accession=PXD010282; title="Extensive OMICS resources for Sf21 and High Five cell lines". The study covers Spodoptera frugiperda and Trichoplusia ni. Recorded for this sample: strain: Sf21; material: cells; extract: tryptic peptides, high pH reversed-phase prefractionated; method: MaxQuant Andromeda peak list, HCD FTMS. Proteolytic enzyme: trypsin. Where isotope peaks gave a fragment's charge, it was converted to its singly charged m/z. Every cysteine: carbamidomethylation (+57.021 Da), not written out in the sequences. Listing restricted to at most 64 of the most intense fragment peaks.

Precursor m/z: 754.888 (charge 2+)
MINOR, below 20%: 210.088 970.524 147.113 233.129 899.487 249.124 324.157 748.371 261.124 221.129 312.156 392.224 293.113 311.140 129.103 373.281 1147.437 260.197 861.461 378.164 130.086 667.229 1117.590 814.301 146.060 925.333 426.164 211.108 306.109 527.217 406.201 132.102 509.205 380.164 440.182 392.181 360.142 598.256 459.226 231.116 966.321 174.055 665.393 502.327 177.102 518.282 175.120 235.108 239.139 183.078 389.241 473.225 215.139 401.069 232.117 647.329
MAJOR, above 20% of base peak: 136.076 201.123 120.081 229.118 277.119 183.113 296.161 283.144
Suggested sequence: IDYFASFYELLK (confidence 0.99)
Molecular formula: C75H105N13O20; Theoretical neutral mass: 1507.7599 Da; Matched intensity: 55%; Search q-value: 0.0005; Taxon: Spodoptera frugiperda; Precursor neutral mass: 1507.761 Da; Order not shown by the fragments: I1-D2, S6-F7
Fragment annotation:
* 120.081 = immonium F
* 129.103 = y1-H2O
* 130.086 = y1-NH3
* 136.076 = immonium Y
* 147.113 = y1
* 201.123 = a2
* 211.108 = b2-H2O
* 229.118 = b2
* 235.108 = internal SF
* 260.197 = y2
* 283.144 = internal YF-CO
* 293.113 = internal YE
* 311.140 = internal YF
* 373.281 = y3
* 392.181 = b3
* 426.164 = internal DYF
* 440.182 = internal FYE
* 502.327 = y4
* 527.217 = internal SFYE
* 665.393 = y5
* 899.487 = y7
* 970.524 = y8
* 1117.590 = y9